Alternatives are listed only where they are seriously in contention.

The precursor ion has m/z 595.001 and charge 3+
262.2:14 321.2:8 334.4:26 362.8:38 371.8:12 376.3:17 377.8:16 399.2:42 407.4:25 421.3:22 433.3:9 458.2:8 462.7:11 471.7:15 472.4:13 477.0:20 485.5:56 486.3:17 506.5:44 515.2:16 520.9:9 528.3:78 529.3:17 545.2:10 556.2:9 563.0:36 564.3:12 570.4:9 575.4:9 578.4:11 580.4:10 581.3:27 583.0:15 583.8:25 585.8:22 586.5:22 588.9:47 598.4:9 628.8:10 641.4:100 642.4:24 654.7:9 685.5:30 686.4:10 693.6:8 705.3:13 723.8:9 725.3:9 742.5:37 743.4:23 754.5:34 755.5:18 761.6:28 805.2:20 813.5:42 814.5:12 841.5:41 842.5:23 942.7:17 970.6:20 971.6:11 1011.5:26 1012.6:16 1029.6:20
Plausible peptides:
1) (tmt)-GVVLSGAESLLEHSR: 0.99
Mods: a TMT 6/10/11-plex tag on the N-terminus; Chemical formula: C74[13C]4H132N21[15N]O25; Calculated mass: 1781.9839 Da; Bonds covered: 12 of 14; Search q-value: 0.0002; Organism: Homo sapiens; Measured neutral mass: 1781.981 Da
Peak identities: y2 at 262.2, y5^2+ at 321.2, y6^2+ at 377.8, y3 at 399.2, b7^2+ at 407.4, y7^2+ at 421.3, b3 at 485.5, b3 isotope at 486.3, b9-H2O^2+ at 506.5, y4 at 528.3, y4 isotope at 529.3, b10-H2O^2+ at 563.0, b4-H2O at 580.4, b4 at 598.4, y5 at 641.4, y5 isotope at 642.4, b5 at 685.5, b5 isotope at 686.4, b6 at 742.5, b6 isotope at 743.4, y6 at 754.5, y6 isotope at 755.5, b13^2+ at 761.6, b14^2+ at 805.2, b7 at 813.5, b7 isotope at 814.5, y7 at 841.5, y7 isotope at 842.5, b8 at 942.7, y8 at 970.6, y8 isotope at 971.6, b9 at 1029.6

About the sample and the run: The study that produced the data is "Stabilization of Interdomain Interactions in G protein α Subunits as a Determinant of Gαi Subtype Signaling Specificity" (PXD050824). Origin (species): Homo sapiens. Cleavage enzyme: trypsin. Mass spectrometer: Orbitrap Fusion. Fragmentation method: CID. Low-resolution MS/MS; allow 0.5 m/z on fragment masses.